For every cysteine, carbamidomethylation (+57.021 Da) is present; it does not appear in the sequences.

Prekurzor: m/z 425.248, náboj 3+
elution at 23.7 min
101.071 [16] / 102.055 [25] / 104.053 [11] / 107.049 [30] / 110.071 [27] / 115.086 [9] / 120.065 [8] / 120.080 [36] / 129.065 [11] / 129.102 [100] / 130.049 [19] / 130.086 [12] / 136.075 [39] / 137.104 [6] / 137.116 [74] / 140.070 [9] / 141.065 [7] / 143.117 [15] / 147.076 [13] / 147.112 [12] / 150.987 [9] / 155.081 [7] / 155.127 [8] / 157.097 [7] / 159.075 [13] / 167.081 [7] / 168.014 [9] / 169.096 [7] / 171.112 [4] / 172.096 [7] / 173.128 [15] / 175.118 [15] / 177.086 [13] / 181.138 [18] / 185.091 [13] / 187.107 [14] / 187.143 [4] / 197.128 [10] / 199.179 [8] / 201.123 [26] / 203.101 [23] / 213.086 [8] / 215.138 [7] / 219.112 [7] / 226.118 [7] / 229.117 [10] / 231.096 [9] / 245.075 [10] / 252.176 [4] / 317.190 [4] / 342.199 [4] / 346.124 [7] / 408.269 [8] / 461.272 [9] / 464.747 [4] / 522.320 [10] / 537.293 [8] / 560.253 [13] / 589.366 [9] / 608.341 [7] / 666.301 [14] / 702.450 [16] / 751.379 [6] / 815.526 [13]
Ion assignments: 147.112 (y1 +K), 461.272 (y4 +DKA), 589.366 (y5 +K), 702.450 (y6 +I), 815.526 (y7 +I), 408.269 (y7²⁺), 522.320 (y9²⁺ +DI), 231.096 (b2 +TE), 346.124 (b3 +D), 464.747 (b8²⁺), 129.102 (y1-H2O), 130.086 (y1-NH3), 201.123 (y2-NH3), 213.086 (b2-H2O), 203.101 (a2), 102.055 (immonium E)
Assignment: TEDIIIKDKAK (confidence 99%)
Mods: none
Molecular formula: C56H100N14O19
Theoretical neutral mass: 1272.7289 Da
Matched intensity: 32%
Protein: Leucine--tRNA ligase, cytoplasmic (LARS1, Q9P2J5)
Residues: 131-141
Neutral mass: 1272.722 Da
Order not shown by the fragments: T1-E2, K9-A10

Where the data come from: Sample from Homo sapiens. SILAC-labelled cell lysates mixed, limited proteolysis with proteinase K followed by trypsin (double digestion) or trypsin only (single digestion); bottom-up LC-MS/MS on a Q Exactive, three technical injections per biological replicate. Sample details: material: cell lysate; method: SILAC, Q Exactive; silac pair: MCF-10A vs MCF-7. The digesting enzyme was trypsin. Spectra were acquired by HCD fragmentation.